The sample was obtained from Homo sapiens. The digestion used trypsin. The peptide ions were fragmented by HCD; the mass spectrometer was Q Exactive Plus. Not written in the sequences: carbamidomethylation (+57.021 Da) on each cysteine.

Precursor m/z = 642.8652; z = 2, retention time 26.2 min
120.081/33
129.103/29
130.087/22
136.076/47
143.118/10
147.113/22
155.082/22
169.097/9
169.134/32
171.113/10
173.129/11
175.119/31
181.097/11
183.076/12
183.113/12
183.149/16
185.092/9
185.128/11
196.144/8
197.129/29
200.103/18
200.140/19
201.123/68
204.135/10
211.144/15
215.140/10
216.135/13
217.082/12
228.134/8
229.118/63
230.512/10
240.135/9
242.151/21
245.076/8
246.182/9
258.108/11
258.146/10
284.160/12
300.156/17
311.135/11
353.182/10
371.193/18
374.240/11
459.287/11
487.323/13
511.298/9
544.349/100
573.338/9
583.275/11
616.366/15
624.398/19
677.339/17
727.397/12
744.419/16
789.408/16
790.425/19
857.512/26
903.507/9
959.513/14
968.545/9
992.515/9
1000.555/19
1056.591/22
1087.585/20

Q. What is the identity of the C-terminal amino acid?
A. It is lysine (K).

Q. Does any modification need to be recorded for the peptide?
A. No, nothing to report.

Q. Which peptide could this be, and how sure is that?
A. VEAQLQELQVK
How sure: 0.99

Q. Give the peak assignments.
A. {"y1": 147.113, "y2": 246.182, "y3": 374.240, "y4": 487.323, "y5": 616.366, "y6": 744.419, "y7": 857.512, "b2": 229.118, "b3": 300.156, "y1-H2O": 129.103, "y1-NH3": 130.087, "y6-NH3": 727.397, "y8-NH3": 968.545, "a2": 201.123, "internal LQE-H2O": 353.182, "internal LQE": 371.193}